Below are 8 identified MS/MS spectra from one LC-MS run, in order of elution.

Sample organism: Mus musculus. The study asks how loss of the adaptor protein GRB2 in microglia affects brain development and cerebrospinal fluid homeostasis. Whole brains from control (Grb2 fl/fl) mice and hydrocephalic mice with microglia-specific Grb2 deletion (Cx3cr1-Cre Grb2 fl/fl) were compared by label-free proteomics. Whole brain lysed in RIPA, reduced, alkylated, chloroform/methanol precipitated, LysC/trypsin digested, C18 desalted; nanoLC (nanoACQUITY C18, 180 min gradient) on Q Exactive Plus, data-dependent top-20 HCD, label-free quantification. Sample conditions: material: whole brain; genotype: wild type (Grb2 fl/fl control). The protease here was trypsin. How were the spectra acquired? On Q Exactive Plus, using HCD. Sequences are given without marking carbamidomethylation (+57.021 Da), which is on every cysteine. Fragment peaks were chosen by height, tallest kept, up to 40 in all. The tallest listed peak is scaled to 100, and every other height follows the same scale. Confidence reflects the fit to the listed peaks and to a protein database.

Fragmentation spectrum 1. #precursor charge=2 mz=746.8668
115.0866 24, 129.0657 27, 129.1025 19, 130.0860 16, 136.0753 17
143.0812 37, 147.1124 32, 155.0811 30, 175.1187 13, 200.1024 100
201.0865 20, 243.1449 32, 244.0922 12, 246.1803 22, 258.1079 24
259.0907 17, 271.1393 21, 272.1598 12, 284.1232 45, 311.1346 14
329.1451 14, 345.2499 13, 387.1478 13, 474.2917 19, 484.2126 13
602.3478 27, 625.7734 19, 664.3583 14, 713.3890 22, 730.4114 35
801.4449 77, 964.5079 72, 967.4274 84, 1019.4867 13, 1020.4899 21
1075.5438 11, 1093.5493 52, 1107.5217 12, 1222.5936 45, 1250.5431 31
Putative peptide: AAGAEEYAQQEVVK - 0.99
Ions assigned:
y_1 147.11
y_2 246.18
y_3 345.25
y_4 474.29
y_5 602.35
y_6 730.41
y_7 801.44
y_8 964.51
y_9 1093.55
y_10 1222.59
b_2 143.08
b_3 200.10
b_4 271.14
y_1-H2O 129.10
y_1-NH3 130.09
y_9-H2O 1075.54
a_2 115.09
a_4 243.14
AG internal 129.07
AE internal 201.09
QE internal 258.11
EE internal 259.09
AGAE internal 329.15
GAEE internal 387.15
imm(Y) 136.08

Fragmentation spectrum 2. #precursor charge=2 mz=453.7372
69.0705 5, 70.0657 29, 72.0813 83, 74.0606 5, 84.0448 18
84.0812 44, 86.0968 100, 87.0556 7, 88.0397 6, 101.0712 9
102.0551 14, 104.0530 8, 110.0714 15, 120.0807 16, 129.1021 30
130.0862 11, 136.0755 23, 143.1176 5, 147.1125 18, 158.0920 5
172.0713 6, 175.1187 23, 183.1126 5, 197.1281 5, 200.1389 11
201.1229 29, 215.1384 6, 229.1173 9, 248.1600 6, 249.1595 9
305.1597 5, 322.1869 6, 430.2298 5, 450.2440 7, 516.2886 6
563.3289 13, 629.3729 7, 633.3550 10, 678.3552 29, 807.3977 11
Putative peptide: VEDLQFR - 0.99
Ions assigned:
y_1 175.12
y_2 322.19
y_3 450.24
y_4 563.33
y_5 678.36
y_6 807.40
b_2 229.12
y_1-NH3 158.09
y_2-NH3 305.16
a_2 201.12
imm(V) 72.08
imm(E-H2O) 84.04
imm(L/I) 86.10
imm(D) 88.04
imm(Q) 101.07
imm(E) 102.06
imm(F) 120.08

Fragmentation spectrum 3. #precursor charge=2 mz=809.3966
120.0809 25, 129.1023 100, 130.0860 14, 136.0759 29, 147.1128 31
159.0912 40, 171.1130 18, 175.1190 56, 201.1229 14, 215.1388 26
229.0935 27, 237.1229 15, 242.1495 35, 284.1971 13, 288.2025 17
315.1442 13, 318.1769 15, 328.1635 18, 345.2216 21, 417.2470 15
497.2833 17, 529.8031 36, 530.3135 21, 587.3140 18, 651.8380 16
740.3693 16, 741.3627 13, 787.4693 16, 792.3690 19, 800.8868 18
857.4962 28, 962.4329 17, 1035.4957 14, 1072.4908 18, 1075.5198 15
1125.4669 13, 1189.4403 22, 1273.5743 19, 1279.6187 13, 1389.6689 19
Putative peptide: WEEDRDTVIEGLR - 0.99
Ions assigned:
y_1 175.12
y_2 288.20
y_3 345.22
y_7 787.47
y_9²⁺ 529.80
y_10²⁺ 587.31
y_11²⁺ 651.84
b_10 1273.57
p-NH3²⁺ 800.89
imm(W) 159.09

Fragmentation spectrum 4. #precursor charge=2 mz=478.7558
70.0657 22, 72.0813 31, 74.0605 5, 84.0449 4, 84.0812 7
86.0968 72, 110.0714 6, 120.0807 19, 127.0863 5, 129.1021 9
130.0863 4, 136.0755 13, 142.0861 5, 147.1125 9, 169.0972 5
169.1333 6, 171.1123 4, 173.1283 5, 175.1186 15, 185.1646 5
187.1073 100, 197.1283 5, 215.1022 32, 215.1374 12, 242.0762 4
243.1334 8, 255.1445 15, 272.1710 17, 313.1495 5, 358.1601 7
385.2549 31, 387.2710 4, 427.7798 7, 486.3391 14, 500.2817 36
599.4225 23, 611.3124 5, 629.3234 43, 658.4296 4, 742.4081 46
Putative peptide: DVLEDIPR - 0.99
Ions assigned:
y_1 175.12
y_2 272.17
y_3 385.25
y_4 500.28
y_5 629.32
y_6 742.41
b_2 215.10
y_2-NH3 255.14
y_5-H2O 611.31
a_2 187.11
LE-CO internal 215.14
LE internal 243.13
LED internal 358.16
imm(P) 70.07
imm(V) 72.08
imm(E-H2O) 84.04
imm(L/I) 86.10

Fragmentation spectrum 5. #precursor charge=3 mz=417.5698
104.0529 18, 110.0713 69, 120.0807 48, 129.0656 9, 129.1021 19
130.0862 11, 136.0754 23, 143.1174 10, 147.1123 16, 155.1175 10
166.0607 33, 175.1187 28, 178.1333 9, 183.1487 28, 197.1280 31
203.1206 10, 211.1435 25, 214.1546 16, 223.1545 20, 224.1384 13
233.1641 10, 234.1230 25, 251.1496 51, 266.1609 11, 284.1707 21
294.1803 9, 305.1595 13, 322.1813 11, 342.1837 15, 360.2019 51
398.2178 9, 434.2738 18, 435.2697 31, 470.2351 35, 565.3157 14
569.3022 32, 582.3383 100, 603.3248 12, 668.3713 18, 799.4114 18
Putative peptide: QLPLMVVGEHK - 0.99
Ions assigned:
y_1 147.11
y_2 284.17
y_4 470.24
y_5 569.30
y_6 668.37
y_7 799.41
y_1-H2O 129.10
y_1-NH3 130.09
y_2-H2O 266.16
b_2-H2O 224.14
b_4-H2O 434.27
b_5-H2O 565.32
a_2 214.15
PLM internal 342.18
imm(M) 104.05
imm(H) 110.07

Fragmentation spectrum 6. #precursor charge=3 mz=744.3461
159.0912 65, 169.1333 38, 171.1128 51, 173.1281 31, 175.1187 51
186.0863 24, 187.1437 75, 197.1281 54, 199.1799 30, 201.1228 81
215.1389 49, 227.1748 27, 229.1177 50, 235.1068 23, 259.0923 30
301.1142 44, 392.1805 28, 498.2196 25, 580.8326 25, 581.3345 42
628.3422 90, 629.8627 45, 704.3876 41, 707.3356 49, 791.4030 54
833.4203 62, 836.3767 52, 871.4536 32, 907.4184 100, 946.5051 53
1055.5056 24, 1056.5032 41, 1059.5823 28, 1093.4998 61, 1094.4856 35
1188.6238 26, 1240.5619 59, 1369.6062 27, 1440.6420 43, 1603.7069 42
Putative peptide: LTANDIYAEFWAEGDEMKK - 0.99
Ions assigned:
y_6 707.34
y_7 836.38
y_8 907.42
y_9 1093.50
y_10 1240.56
y_11 1369.61
y_12 1440.64
y_13 1603.71
b_2 215.14
b_7 791.40
b_2-H2O 197.13
b_5-NH3 498.22
a_2 187.14
AN internal 186.09
DI-CO internal 201.12
DI internal 229.12
YA internal 235.11
AND internal 301.11
DIY internal 392.18
imm(W) 159.09

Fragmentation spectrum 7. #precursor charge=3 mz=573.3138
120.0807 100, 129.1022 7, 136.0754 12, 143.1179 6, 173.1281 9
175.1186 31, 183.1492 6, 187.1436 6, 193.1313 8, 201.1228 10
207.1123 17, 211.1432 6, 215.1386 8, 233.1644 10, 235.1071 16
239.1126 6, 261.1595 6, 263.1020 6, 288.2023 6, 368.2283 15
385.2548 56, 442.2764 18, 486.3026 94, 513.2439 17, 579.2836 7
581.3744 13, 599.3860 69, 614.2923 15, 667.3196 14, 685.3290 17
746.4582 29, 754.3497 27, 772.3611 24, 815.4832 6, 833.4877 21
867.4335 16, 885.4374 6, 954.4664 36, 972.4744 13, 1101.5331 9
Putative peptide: DFIHTASLSFLTPLR - 0.99
Ions assigned:
y_1 175.12
y_2 288.20
y_3 385.25
y_3²⁺ 193.13
y_4 486.30
y_5 599.39
y_6 746.46
y_7 833.49
b_2 263.10
b_4 513.24
b_5 614.29
b_6 685.33
b_7 772.36
b_8 885.44
b_9 972.47
y_3-NH3 368.23
y_5-H2O 581.37
y_7-H2O 815.48
b_6-H2O 667.32
b_7-H2O 754.35
b_8-H2O 867.43
b_9-H2O 954.47
b_10-H2O 1101.53
a_2 235.11
SL-CO internal 173.13
PL-CO internal 183.15
LT-CO internal 187.14
SL internal 201.12
PL internal 211.14
LT internal 215.14
FI-CO internal 233.16
HT internal 239.11
FI internal 261.16
imm(F) 120.08

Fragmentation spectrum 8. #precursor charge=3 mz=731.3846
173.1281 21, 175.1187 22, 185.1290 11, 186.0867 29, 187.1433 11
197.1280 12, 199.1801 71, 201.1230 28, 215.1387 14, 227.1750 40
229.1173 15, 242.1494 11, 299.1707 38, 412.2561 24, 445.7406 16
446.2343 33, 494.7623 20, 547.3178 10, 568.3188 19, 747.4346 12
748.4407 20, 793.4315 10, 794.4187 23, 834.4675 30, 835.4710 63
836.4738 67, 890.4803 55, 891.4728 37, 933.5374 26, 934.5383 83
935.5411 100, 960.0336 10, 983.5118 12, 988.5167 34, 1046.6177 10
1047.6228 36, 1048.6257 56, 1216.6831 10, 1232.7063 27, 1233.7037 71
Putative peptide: EPSLLEFFLQPPPEPGAAPR - 0.90
Ions assigned:
y_1 175.12
y_6 568.32
y_8 794.42
y_9 891.47
y_9²⁺ 446.23
y_10 988.52
y_10²⁺ 494.76
y_18²⁺ 983.51